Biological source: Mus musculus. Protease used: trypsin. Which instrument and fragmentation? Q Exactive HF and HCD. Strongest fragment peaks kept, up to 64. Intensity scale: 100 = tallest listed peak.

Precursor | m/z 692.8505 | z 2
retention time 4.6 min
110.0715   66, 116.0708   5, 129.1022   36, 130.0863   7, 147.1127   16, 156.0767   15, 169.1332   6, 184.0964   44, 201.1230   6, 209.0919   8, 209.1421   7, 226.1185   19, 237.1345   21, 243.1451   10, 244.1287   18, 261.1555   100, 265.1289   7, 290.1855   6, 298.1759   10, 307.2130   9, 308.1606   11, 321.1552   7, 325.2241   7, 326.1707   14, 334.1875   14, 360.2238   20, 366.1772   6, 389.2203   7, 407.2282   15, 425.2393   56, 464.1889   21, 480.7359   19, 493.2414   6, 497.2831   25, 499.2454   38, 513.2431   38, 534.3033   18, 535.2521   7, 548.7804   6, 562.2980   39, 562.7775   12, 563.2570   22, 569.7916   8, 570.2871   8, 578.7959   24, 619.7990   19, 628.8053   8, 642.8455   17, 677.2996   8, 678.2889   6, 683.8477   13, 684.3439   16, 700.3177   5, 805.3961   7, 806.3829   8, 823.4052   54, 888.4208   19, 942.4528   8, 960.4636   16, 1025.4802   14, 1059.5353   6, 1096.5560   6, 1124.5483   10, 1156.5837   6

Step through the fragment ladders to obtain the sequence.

The precursor is at m/z 692.8505, its charge is 2+, and its neutral mass is 1383.686 Da.

y series, read from the C-terminus, beginning at water plus a proton (19.018):
y1 147.1127: +128.0949 = K
y2 261.1555: +114.0428 = N
y3 360.2238: +99.0683 = V
y4 497.2831: +137.0593 = H
y(n) 823.4052: +326.1221 = tentatively Y + Y
y(n) 960.4636: +137.0584 = H
y(n) 1059.5353: +99.0717 = V
y(n) 1156.5837: +97.0484 = P
Step from the final y ion to the whole peptide (MH+): 228.11 = a gap that fits D + L/I, or E + V, or M + P (order open)

Starting from a proton (1.007), the b series reads from the N-terminus:
b(n) 326.1707: +325.1634 = a gap that this step does not resolve
b(n) 425.2393: +99.0686 = V
b(n) 562.2980: +137.0587 = H
b(n) 888.4208: +326.1228 = tentatively Y + Y
b(n) 1025.4802: +137.0594 = H
b(n) 1124.5483: +99.0681 = V
End of the b ladder to MH+ - H2O: 242.13 = a gap that fits E + L/I, or K + N (order open)

What the steps support is {228.11}PVH{326.1228}HVNK; they leave the rest open.

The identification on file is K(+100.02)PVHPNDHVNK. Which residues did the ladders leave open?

The gap of 228.11 is K(+100.02), calculated 228.111.
The gap of 326.1228 is PND, calculated 326.123.
The whole peptide comes to 1383.690 Da, against 1383.686 measured.

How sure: near certain
Peak annotations:
* 147.1127 = y1+
* 261.1555 = y2+
* 360.2238 = y3+
* 497.2831 = y4+
* 823.4052 = y7+
* 960.4636 = y8+
* 480.7359 = y8++
* 1059.5353 = y9+
* 1156.5837 = y10+
* 578.7959 = y10++
* 326.1707 = b2+
* 425.2393 = b3+
* 562.2980 = b4+
* 888.4208 = b7+
* 1025.4802 = b8+
* 513.2431 = b8++
* 1124.5483 = b9+
* 562.7775 = b9++
* 619.7990 = b10++
* 129.1022 = y1-H2O+
* 130.0863 = y1-NH3+
* 243.1451 = y2-H2O+
* 244.1287 = y2-NH3+
* 805.3961 = y7-H2O+
* 806.3829 = y7-NH3+
* 942.4528 = y8-H2O+
* 569.7916 = y10-H2O++
* 570.2871 = y10-NH3++
* 308.1606 = b2-H2O+
* 407.2282 = b3-H2O+
* 201.1230 = a1+
* 298.1759 = a2+
* 534.3033 = a4+
* 1096.5560 = a9+
* 683.8477 = parent-H2O++
* 684.3439 = parent-NH3++
* 237.1345 = VH internal
* 334.1875 = PVH internal
* 464.1889 = HPND internal
* 563.2570 = PNDHV internal
* 677.2996 = PNDHVN internal
* 110.0715 = imm. H